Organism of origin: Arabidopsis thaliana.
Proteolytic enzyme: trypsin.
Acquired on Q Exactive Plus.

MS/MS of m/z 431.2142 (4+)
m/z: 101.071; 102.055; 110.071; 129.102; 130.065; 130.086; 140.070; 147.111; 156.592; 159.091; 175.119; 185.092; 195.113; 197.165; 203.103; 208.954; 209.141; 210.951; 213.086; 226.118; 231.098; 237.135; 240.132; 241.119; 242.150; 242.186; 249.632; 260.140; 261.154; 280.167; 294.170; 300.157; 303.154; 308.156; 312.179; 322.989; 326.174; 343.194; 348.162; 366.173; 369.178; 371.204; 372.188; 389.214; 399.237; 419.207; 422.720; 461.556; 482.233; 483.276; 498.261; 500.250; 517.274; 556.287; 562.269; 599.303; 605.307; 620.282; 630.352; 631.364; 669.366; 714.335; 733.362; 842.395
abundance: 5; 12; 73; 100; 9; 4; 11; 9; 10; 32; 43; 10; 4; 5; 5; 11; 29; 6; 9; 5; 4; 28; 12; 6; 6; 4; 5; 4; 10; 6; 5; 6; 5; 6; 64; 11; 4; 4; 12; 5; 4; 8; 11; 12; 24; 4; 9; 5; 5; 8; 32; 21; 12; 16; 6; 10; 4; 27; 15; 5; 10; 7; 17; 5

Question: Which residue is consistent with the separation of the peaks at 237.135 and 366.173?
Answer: Gap 129.038: glutamate (E), residue mass 129.043.

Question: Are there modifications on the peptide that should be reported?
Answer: No.

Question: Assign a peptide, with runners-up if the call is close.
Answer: HVEKEEKQDTWHR
Confidence: 99%

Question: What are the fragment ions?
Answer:
110.07	H immonium
312.18	y2
175.12	y1
498.26	y3
159.09	W immonium
209.14	a2
237.14	b2
102.06	E immonium
348.16	b3-H2O
372.19	internal-KQD
599.30	y4
156.59	y2^2
714.34	y5
241.12	y3-NH3^2
562.27	b9^2
300.16	y4^2
366.17	b3
842.40	y6
303.15	b5-H2O^2
294.17	y2-H2O
101.07	Q immonium
249.63	y3^2
605.31	b5-H2O

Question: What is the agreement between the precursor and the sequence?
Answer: The m/z should be 431.2143 in theory, so the error is -0.3 ppm.